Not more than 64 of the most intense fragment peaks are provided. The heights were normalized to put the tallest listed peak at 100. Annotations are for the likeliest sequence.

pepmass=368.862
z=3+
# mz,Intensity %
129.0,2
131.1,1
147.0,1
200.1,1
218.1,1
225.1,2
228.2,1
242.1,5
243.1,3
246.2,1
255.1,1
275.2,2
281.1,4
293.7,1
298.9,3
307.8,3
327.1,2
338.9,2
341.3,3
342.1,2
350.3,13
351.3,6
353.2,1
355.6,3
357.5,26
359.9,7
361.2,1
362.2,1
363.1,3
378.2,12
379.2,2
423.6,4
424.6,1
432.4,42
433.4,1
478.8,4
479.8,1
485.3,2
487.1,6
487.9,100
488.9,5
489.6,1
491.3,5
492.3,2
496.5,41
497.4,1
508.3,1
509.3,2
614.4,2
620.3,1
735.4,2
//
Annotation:
y3	378.2
y4	491.3
y7^2	432.4
y8^2	496.5
b2	242.1
b5^2	307.8
y1-H2O	129.0
b2-NH3	225.1
prec-H2O^3	363.1
y3 M+1	379.2
y4 M+1	492.3
Sequence: LQKDEIC[+57.0215]AK
ID confidence: almost certain
Molecular formula: C46H81N13O16S | Monoisotopic mass: 1103.5645 Da | Explained intensity: 35% | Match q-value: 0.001 | Species: Mus musculus | Measured neutral mass: 1103.564 Da | Residues the ladder does not order: K3-E5, C7-K9

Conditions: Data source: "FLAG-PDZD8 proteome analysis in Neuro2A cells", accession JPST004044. The material is from Mus musculus. Experimental condition: strain: Neuro2A; material: cells; extract: FLAG immunoprecipitate. Peptides were generated by digestion with trypsin. These spectra were measured on LTQ Orbitrap. The fragment scans are low resolution (about ±0.5 m/z).